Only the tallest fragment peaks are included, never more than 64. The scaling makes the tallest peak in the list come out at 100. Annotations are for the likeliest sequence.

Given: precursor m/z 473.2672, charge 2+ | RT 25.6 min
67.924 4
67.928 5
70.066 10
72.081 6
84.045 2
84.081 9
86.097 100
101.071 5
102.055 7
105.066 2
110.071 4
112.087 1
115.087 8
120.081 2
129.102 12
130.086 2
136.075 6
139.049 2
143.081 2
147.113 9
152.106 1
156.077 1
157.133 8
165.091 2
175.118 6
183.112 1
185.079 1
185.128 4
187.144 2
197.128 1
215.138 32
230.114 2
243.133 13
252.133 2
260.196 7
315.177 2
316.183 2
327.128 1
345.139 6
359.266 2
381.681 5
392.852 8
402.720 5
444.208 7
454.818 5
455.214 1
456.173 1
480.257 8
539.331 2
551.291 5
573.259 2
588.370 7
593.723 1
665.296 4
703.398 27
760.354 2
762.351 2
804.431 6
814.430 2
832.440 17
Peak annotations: imm. L/I (86.097), a2+ (215.138), y6+ (703.398), y7+ (832.440), b2+ (243.133), y1-H2O+ (129.102), y1+ (147.113), imm. K-NH3 (84.081), y2+ (260.196), imm. E (102.055), DTQV internal (444.208), y5+ (588.370), DTQ internal (345.139), imm. V (72.081), imm. Q (101.071), imm. E-H2O (84.045), y1-NH3+ (130.086), y7-H2O+ (814.430), y3+ (359.266), TQ internal (230.114), DTQ-H2O internal (327.128)
Top hit: LEDTQVLK 0.99
PTMs: none
Molecular formula: C41H72N10O15
Calculated mass: 944.5179 Da
Bond coverage: 6 of 7
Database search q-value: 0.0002
Species: Saccharomyces cerevisiae
Measured neutral mass: 944.520 Da

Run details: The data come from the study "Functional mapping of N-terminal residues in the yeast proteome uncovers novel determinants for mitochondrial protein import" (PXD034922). This sample is of Saccharomyces cerevisiae origin. Experimental condition: strain: BY4741; material: cells; genotype: ARD1-protein A tagged; treatment: bait Ard1p (NatA); extract: IgG affinity purification of translating ribosomes (sel-TRAP). Cleaved with trypsin. MS2 spectra: HCD, acquired on Q Exactive.